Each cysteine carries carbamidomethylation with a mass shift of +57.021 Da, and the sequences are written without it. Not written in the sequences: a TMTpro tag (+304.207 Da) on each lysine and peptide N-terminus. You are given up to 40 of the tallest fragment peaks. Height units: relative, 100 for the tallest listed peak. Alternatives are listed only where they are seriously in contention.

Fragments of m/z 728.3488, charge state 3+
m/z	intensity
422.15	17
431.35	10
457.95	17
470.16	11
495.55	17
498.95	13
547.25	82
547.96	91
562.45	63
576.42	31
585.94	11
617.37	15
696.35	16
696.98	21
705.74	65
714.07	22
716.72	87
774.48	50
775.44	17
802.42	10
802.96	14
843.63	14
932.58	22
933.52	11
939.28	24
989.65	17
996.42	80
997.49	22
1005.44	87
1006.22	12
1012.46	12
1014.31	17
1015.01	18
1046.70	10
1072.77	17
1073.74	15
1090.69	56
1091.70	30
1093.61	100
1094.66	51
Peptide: QEPDSAGTPGPHEASQDR
Reliability: near certain, 99%
Mods: only the fixed ones
Chemical formula: C83[13C]7H140N26[15N]2O35
Error: +1.6 ppm
Share of listed intensity explained: 58%
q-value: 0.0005
Protein match: Zinc finger protein castor homolog 1 (Casz1, Q9CWL2)
Position in protein: 912-929
Protein's organism: Mus musculus
Neutral mass: 2182.025 Da
Interpreted peaks: y5 576.42, y9++ 498.95, y10 1093.61, y10++ 547.25, y14++ 705.74, b2 562.45, b4 774.48, b6 932.58, b7 989.65, b7++ 495.55, b8 1090.69, b17++ 1005.44, y12-H2O++ 617.37, y16-H2O++ 802.42, b5-H2O 843.63, b4 isotope 775.44, b6 isotope 933.52, b8 isotope 1091.70, y10 isotope 1094.66

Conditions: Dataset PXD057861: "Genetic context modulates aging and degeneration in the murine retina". The sample material stems from Mus musculus. Half retinas extracted in methanol:acetonitrile:water, protein pellets resolubilized, reduced, alkylated, trypsin digested, C18 cleaned, TMTpro 16-plex labelled with pooled carrier; nanoLC 180 min on Orbitrap Eclipse with FAIMS, SPS MS3 real-time search, positive mode. The sample: material: retina; mixed conditions: nine mouse strains at 4, 12 and 18 months, both sexes, plus pooled carrier channel. Digestion enzyme: trypsin. Which instrument and fragmentation? Orbitrap Eclipse and CID. Fragments were measured at unit resolution, so match them within 0.5 m/z.